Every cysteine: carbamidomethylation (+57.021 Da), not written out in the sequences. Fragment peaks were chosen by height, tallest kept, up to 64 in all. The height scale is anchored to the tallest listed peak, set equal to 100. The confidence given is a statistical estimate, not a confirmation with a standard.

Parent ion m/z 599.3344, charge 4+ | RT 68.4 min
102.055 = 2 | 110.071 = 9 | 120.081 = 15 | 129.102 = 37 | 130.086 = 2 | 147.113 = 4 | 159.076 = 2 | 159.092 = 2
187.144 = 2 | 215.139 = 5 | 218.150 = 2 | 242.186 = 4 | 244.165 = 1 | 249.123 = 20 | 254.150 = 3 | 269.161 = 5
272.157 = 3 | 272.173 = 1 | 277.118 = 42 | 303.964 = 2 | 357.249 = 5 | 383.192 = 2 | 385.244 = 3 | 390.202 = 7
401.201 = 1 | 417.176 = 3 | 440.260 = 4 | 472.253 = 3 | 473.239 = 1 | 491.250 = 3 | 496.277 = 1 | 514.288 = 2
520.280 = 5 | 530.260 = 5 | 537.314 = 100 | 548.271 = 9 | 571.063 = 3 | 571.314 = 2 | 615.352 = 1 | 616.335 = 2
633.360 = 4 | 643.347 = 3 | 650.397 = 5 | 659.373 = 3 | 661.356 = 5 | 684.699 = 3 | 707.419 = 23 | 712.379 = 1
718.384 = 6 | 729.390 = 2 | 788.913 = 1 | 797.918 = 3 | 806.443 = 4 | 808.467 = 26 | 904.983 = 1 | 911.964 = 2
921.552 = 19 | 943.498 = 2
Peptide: IKTGSVTLHTQTAIHFAEQLAK
Confidence in the match: 0.90
Chemical formula: C107H176N30O32; Precursor mass error: +0.8 ppm; Intensity explained: 27%; Organism: Mus musculus; Order not fixed by the main ion series: G4-V6, T7-L8, T10-I14, A17-L20
Assignments: 102.055 (imm(E)), 110.071 (imm(H)), 120.081 (imm(F)), 129.102 (y1-H2O), 130.086 (y1-NH3), 147.113 (y1), 218.150 (y2), 242.186 (b2), 472.253 (y8^2+), 520.280 (y9-NH3^2+), 571.063 (y21^4+), 571.314 (y5-NH3), 659.373 (y6), 661.356 (b13-NH3^2+), 684.699 (y19^3+), 718.384 (y20^3+), 729.390 (y13^2+), 788.913 (y14-H2O^2+), 797.918 (y14^2+), 806.443 (y7), 904.983 (y16^2+), 943.498 (y8)

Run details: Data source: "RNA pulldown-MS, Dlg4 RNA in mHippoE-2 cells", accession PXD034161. organism=Mus musculus. The study seeks RNA-binding proteins that prefer m6A-modified RNA, using a biotinylated RNA bait from a known m6A site in the Dlg4 (PSD-95) mRNA 3'-UTR. Lysates of a mouse hippocampal cell line were pulled down with m6A-RNA, unmodified A-RNA or no RNA, and the eluates were compared by proteomics. Sample details: strain: mHippoE-2; material: hippocampal cell line lysate; extract: RNA pulldown, streptavidin-agarose, biotin elution. The sample was digested using trypsin. Note that the instrument was Q Exactive HF.